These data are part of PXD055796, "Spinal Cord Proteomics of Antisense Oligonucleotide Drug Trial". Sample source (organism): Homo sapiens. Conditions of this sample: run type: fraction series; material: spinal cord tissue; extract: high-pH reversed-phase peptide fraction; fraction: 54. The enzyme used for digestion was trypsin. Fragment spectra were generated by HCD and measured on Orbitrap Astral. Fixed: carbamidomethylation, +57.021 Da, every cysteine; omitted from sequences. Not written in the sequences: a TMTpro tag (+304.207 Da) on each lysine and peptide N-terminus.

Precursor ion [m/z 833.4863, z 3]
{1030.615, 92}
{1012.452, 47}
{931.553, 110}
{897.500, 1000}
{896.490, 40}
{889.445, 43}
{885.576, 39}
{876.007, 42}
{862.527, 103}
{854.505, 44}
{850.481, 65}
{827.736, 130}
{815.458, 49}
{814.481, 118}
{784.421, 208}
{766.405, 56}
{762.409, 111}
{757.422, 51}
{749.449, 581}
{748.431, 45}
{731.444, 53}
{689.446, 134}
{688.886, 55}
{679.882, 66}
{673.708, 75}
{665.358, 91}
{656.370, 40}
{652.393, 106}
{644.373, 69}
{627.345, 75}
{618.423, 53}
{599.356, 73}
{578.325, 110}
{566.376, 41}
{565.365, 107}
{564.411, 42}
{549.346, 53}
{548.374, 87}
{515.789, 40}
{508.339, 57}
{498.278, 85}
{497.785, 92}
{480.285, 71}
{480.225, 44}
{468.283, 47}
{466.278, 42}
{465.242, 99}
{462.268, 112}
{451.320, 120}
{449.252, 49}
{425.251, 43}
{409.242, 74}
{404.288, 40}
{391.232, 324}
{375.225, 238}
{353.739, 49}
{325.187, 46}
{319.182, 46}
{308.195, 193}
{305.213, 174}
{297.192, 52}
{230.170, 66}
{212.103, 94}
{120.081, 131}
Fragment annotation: y1 +K = 451.320; y2 +G = 508.339; y3 +G = 565.365; y4 +S = 652.393; y5 +P = 749.449; y5(2+) = 375.225; y6 +L = 862.527; b1 +Y = 468.283; b3 +TS = 656.370; b4 +Q = 784.421; b5 +L = 897.500; y5-H2O = 731.444; b4-H2O = 766.405; LPP internal = 308.195; PPLT internal = 409.242; PPLTA internal = 480.285; immonium F = 120.081; cleaved tag = 305.213
Top hit: YTSQLPPLTAFILPSGGK
Probability correct: 99%
Other contenders: none
Modified residues: only the fixed ones | Elemental formula: C105[13C]14H190N22[15N]4O31 | Theoretical neutral mass: 2497.4441 Da | Precursor mass error: -2.8 ppm | Backbone bonds with an ion: 10 of 17 | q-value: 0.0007 | Neutral mass: 2497.437 Da | Order taken from the database: T2-S3, P6-I12